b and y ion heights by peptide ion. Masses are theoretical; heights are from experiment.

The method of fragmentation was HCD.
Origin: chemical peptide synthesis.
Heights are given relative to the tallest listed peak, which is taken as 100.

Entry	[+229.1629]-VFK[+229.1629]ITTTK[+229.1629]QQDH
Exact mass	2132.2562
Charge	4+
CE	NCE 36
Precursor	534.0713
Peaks
[156.077,100.0] <y_1>
[271.104,25.0] <y_2>
[329.239,9.0] <b_1>
[399.162,2.0] <y_3>
[417.286,21.0] <b_3++>
[442.743,2.0] <y_5++>
[473.828,14.0] <b_4++>
[476.307,2.0] <b_2>
[493.267,1.0] <y_6++>
[524.352,13.0] <b_5++>
[527.221,1.0] <y_4>
[536.355,37.0] <b_8+++>
[574.876,7.0] <b_6++>
[579.041,28.0] <b_9+++>
[594.315,1.0] <y_8++>
[602.349,3.0] <y_11+++>
[621.727,25.0] <b_10+++>
[625.400,4.0] <b_7++>
[660.070,99.0] <b_11+++>
[884.479,1.0] <y_5>
[903.020,2.0] <y_11++>

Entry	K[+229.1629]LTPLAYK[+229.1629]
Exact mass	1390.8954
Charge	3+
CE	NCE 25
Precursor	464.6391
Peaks
[270.173,5.0] <y_2++>
[286.702,3.0] <b_3++>
[335.228,5.0] <b_4++>
[362.234,2.0] <y_4++>
[376.276,56.0] <y_1>
[391.771,7.0] <b_5++>
[410.760,67.0] <y_5++>
[427.289,13.0] <b_6++>
[461.284,10.0] <y_6++>
[471.349,46.0] <b_2>
[539.339,84.0] <y_2>
[572.397,90.0] <b_3>
[610.376,100.0] <y_3>
[723.460,17.0] <y_4>
[782.534,5.0] <b_5>
[820.513,18.0] <y_5>
[853.571,4.0] <b_6>

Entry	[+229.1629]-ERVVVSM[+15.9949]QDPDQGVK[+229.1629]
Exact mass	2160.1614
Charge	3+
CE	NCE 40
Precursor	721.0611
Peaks
[258.161,10.4] <b_2++>
[307.695,2.6] <b_3++>
[357.229,7.8] <b_4++>
[359.213,5.2] <b_1>
[376.276,100.0] <y_1>
[406.763,9.1] <b_5++>
[450.279,20.8] <b_6++>
[475.344,22.1] <y_2>
[515.314,6.5] <b_2>
[523.797,3.9] <b_7++>
[532.366,68.8] <y_3>
[587.826,2.6] <b_8++>
[645.340,22.1] <b_9++>
[660.424,50.6] <y_4>
[713.451,9.1] <b_4>
[751.380,2.6] <b_11++>
[775.451,29.9] <y_5>
[812.519,10.4] <b_5>
[872.504,77.9] <y_6>
[899.551,11.7] <b_6>
[987.531,6.5] <y_7>
[1046.587,2.6] <b_7>
[1115.589,2.6] <y_8>
[1289.672,3.9] <b_9>

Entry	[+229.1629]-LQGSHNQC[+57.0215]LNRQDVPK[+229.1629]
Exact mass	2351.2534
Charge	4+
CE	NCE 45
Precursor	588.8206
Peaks
[237.168,8.0] <y_2++>
[343.254,36.0] <b_1>
[376.276,42.0] <y_1>
[376.716,11.0] <b_5++>
[433.738,18.0] <b_6++>
[471.313,38.0] <b_2>
[473.328,100.0] <y_2>
[486.295,2.0] <y_6++>
[497.767,11.0] <b_7++>
[528.334,53.0] <b_3>
[543.317,5.0] <y_7++>
[572.397,19.0] <y_3>
[577.782,4.0] <b_8++>
[594.295,2.0] <b_13+++>
[599.859,5.0] <y_8++>
[615.366,77.0] <b_4>
[627.318,6.0] <b_14+++>
[679.874,9.0] <y_9++>
[687.424,6.0] <y_4>
[691.346,2.0] <b_10++>
[743.904,6.0] <y_10++>
[752.425,7.0] <b_5>
[800.925,7.0] <y_11++>
[815.482,4.0] <y_5>
[866.468,4.0] <b_6>
[890.939,4.0] <b_13++>
[941.481,1.0] <y_14++>

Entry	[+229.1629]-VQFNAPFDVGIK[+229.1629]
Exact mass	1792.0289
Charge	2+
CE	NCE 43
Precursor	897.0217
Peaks
[329.239,100.0] <b_1>
[376.276,87.0] <y_1>
[457.297,98.0] <b_2>
[489.360,18.0] <y_2>
[546.381,58.0] <y_3>
[604.366,33.0] <b_3>
[645.450,48.0] <y_4>
[718.409,74.0] <b_4>
[760.477,12.0] <y_5>
[789.446,30.0] <b_5>
[886.498,1.0] <b_6>
[907.545,3.0] <y_6>
[1004.598,23.0] <y_7>
[1033.567,2.0] <b_7>
[1075.635,5.0] <y_8>
[1148.594,14.0] <b_8>
[1189.678,1.0] <y_9>
[1247.662,1.0] <b_9>
[1304.684,2.0] <b_10>
[1336.746,1.0] <y_10>

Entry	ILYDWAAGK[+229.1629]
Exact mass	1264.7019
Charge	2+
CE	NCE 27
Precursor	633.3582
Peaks
[227.175,35.0] <b_2>
[376.276,14.0] <y_1>
[390.239,8.0] <b_3>
[433.297,75.0] <y_2>
[504.334,100.0] <y_3>
[505.266,15.0] <b_4>
[520.274,8.0] <y_7++>
[575.371,92.0] <y_4>
[576.816,16.0] <y_8++>
[691.345,9.0] <b_5>
[761.451,27.0] <y_5>
[762.382,17.0] <b_6>
[833.419,7.0] <b_7>
[876.478,31.0] <y_6>
[1039.541,26.0] <y_7>

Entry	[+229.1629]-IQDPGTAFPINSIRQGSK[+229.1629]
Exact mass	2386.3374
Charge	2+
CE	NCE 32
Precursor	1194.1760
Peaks
[343.254,24.0] <b_1>
[376.276,10.0] <y_1>
[463.308,2.0] <y_2>
[471.313,18.0] <b_2>
[520.329,3.0] <y_3>
[586.340,100.0] <b_3>
[648.388,4.0] <y_4>
[664.896,5.0] <y_10++>
[683.393,2.0] <b_4>
[738.430,3.0] <y_11++>
[740.414,2.0] <b_5>
[773.949,2.0] <y_12++>
[804.489,2.0] <y_5>
[824.473,2.0] <y_13++>
[841.462,6.0] <b_6>
[852.983,1.0] <y_14++>
[870.486,2.0] <b_14++>
[901.510,60.0] <y_15++>
[912.499,7.0] <b_7>
[917.573,2.0] <y_6>
[1004.605,3.0] <y_7>
[1006.542,2.0] <b_17++>
[1023.052,2.0] <y_17++>
[1059.567,8.0] <b_8>
[1118.648,3.0] <y_8>
[1156.620,1.0] <b_9>

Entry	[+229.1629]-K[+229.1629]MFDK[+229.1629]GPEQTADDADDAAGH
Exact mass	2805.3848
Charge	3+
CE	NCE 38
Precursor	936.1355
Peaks
[156.077,100.0] <y_1>
[213.098,61.0] <y_2>
[284.135,16.0] <y_3>
[355.172,11.0] <y_4>
[470.199,6.0] <y_5>
[490.786,7.0] <b_4++>
[585.226,2.0] <y_6>
[587.428,14.0] <b_1>
[656.263,4.0] <y_7>
[669.415,7.0] <b_5++>
[697.925,10.0] <b_6++>
[718.469,3.0] <b_2>
[771.290,2.0] <y_8>
[810.973,12.0] <b_8++>
[865.537,4.0] <b_3>
[875.002,11.0] <b_9++>
[925.526,6.0] <b_10++>
[961.045,5.0] <b_11++>
[980.564,30.0] <b_4>
[1018.558,12.0] <b_12++>
[1076.072,16.0] <b_13++>
[1169.104,10.0] <b_15++>
[1226.617,22.0] <b_16++>
[1262.136,5.0] <b_17++>
[1326.165,3.0] <b_19++>
[1337.822,3.0] <b_5>

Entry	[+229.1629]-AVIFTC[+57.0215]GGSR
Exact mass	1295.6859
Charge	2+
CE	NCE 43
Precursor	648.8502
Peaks
[175.119,39.0] <y_1>
[262.151,5.0] <y_2>
[301.207,100.0] <b_1>
[319.172,5.0] <y_3>
[376.194,18.0] <y_4>
[400.276,93.0] <b_2>
[513.360,82.0] <b_3>
[536.225,10.0] <y_5>
[637.272,12.0] <y_6>
[660.428,36.0] <b_4>
[761.476,12.0] <b_5>
[784.341,18.0] <y_7>
[897.425,18.0] <y_8>
[921.507,2.0] <b_6>
[996.493,13.0] <y_9>
[1035.549,2.0] <b_8>

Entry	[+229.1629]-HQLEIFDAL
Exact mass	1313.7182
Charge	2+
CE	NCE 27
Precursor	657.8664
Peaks
[132.102,4.0] <y_1>
[203.139,11.0] <y_2>
[318.166,3.0] <y_3>
[367.229,3.0] <b_1>
[369.211,42.0] <b_4++>
[425.753,41.0] <b_5++>
[465.234,4.0] <y_4>
[495.288,4.0] <b_2>
[499.287,8.0] <b_6++>
[556.801,100.0] <b_7++>
[578.318,3.0] <y_5>
[592.319,19.0] <b_8++>
[608.372,6.0] <b_3>
[737.414,15.0] <b_4>
[850.498,13.0] <b_5>
[997.567,4.0] <b_6>
[1112.594,4.0] <b_7>
[1183.631,1.0] <b_8>

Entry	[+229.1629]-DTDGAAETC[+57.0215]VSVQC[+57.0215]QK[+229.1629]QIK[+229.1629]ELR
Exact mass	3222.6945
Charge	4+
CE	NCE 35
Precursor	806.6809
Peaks
[175.119,36.0] <y_1>
[288.203,29.0] <y_2>
[345.197,20.0] <b_1>
[417.246,5.0] <y_3>
[446.245,7.0] <b_2>
[561.272,47.0] <b_3>
[618.293,48.0] <b_4>
[630.045,5.0] <y_11+++>
[659.056,16.0] <y_12+++>
[686.956,5.0] <y_7++>
[689.330,100.0] <b_5>
[692.078,5.0] <y_13+++>
[745.422,8.0] <y_14+++>
[750.985,5.0] <y_8++>
[760.367,71.0] <b_6>
[774.503,3.0] <y_4>
[779.105,7.0] <y_15+++>
[822.119,4.0] <y_16+++>
[831.000,19.0] <y_9++>
[887.588,3.0] <y_5>
[889.410,44.0] <b_7>
[895.030,25.0] <y_10++>
[944.564,16.0] <y_11++>
[960.509,5.0] <y_21+++>
[988.080,62.0] <y_12++>
[990.458,15.0] <b_8>
[1017.202,4.0] <b_21+++>
[1037.614,24.0] <y_13++>
[1117.629,16.0] <y_14++>
[1150.488,8.0] <b_9>
[1168.153,11.0] <y_15++>

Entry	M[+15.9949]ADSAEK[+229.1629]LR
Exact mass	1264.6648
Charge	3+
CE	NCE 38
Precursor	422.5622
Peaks
[175.119,43.0] <y_1>
[219.080,6.0] <b_2>
[288.203,7.0] <y_2>
[323.234,26.0] <y_3++>
[334.107,2.0] <b_3>
[387.755,34.0] <y_4++>
[423.274,34.0] <y_5++>
[466.790,100.0] <y_6++>
[524.303,60.0] <y_7++>
[559.822,33.0] <y_8++>

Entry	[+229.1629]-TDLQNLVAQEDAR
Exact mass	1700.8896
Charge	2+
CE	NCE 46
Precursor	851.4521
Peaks
[175.119,41.0] <y_1>
[246.156,100.0] <y_2>
[331.218,13.0] <b_1>
[361.183,7.0] <y_3>
[446.245,71.0] <b_2>
[490.226,2.0] <y_4>
[559.329,15.0] <b_3>
[618.284,1.0] <y_5>
[687.387,18.0] <b_4>
[689.321,3.0] <y_6>
[788.390,2.0] <y_7>
[801.430,20.0] <b_5>
[901.474,1.0] <y_8>
[914.514,4.0] <b_6>
[1256.659,2.0] <y_11>

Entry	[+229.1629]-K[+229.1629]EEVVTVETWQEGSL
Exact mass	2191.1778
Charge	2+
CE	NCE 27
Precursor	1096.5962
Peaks
[132.102,2.0] <y_1>
[219.134,6.0] <y_2>
[276.155,2.0] <y_3>
[405.198,7.0] <y_4>
[533.257,30.0] <y_5>
[587.428,8.0] <b_1>
[622.387,25.0] <b_7++>
[686.908,56.0] <b_8++>
[716.471,7.0] <b_2>
[719.336,15.0] <y_6>
[737.432,95.0] <b_9++>
[820.384,8.0] <y_7>
[830.472,27.0] <b_10++>
[845.513,12.0] <b_3>
[894.501,100.0] <b_11++>
[944.582,21.0] <b_4>
[949.426,8.0] <y_8>
[959.022,92.0] <b_12++>
[987.533,45.0] <b_13++>
[1031.049,38.0] <b_14++>
[1043.650,44.0] <b_5>
[1144.698,21.0] <b_6>
[1149.542,4.0] <y_10>
[1243.766,31.0] <b_7>
[1372.809,30.0] <b_8>
[1473.856,17.0] <b_9>
[1659.936,5.0] <b_10>